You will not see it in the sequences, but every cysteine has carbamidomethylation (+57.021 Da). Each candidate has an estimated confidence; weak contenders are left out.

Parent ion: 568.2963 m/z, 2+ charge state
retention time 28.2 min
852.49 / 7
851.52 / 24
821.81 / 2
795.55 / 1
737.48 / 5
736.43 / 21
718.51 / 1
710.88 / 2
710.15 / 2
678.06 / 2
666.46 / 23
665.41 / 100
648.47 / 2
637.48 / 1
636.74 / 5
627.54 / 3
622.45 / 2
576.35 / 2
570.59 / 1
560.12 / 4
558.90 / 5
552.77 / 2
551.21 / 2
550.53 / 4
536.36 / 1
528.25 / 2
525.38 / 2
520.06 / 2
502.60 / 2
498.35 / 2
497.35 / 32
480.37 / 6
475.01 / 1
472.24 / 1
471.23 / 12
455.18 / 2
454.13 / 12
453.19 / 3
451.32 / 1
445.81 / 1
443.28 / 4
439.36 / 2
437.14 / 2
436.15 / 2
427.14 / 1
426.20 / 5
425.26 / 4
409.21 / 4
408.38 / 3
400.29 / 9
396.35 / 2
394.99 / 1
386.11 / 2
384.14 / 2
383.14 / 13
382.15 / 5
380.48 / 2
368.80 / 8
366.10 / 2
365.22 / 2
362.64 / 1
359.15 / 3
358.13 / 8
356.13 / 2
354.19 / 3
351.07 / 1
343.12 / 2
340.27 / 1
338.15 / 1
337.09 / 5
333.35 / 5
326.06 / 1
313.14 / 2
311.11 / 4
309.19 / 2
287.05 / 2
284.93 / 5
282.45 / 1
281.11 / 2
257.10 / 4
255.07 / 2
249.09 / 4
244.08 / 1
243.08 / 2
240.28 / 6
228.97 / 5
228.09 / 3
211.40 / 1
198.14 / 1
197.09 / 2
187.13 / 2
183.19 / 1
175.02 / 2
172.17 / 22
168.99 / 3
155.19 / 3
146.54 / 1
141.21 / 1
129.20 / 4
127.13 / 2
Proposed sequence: GNLDAPAPGPAR - 99%
Matched intensity: 59%
Bonds covered: 4 of 11
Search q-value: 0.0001
From protein: Short-chain dehydrogenase (BK022_01275, A0A1S1P8Y9)
Residues: 279-290
Protein's organism: Methylorubrum extorquens
Observed mass: 1134.578 Da
Annotation: 155.19 is b2-NH3; 172.17 is b2; 383.14 is b4-NH3; 384.14 is b4-NH3 M+1; 400.29 is y4 or b4; 443.28 is a5; 453.19 is b5-H2O; 454.13 is b5-NH3; 455.18 is b5-NH3 M+1; 471.23 is b5; 472.24 is b5 M+1; 480.37 is y5-NH3; 497.35 is y5; 498.35 is y5 M+1; 665.41 is y7; 666.46 is y7 M+1; 736.43 is y8 or b8; 851.52 is y9; 852.49 is y9 M+1

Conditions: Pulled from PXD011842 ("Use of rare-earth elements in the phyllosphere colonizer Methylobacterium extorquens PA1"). This sample is of Methylorubrum extorquens PA1 origin. Proteolysis was carried out with trypsin. Instrument: Orbitrap Fusion; fragmentation: HCD. Fragments were measured at unit resolution, so match them within 0.5 m/z.